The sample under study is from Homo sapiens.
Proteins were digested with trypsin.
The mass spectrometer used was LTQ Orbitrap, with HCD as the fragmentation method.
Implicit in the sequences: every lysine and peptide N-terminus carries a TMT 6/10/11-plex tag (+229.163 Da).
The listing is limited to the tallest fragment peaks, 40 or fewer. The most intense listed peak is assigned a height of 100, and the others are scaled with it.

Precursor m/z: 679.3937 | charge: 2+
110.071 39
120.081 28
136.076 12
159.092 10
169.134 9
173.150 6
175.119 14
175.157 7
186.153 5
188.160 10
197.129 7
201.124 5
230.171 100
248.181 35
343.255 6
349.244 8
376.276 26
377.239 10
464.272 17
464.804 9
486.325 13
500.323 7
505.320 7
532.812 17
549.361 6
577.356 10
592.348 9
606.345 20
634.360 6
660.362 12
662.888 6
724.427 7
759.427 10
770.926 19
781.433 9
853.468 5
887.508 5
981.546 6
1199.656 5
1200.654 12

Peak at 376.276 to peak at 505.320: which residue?
The gap is 129.044, which matches glutamate (E), residue mass 129.043.

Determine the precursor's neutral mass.
By the relation M = (m/z − 1.00728) × 2, M is 1356.773 Da.

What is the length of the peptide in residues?
It contains 7 residues.

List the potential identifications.
FSIFEEK
Reliability: secure
Lower-ranked matches: none

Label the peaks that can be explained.
y1 (376.276), y2 (505.320), y3 (634.360), y4 (781.433), y6 (981.546), b1 (377.239), b2 (464.272), b3 (577.356), b4 (724.427), b5 (853.468), a1 (349.244), a3 (549.361), imm(F) (120.081), whole tag (230.171)

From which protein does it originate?
RWD domain-containing protein 2B (RWDD2B, P57060), residues 274 to 280.

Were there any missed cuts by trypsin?
No.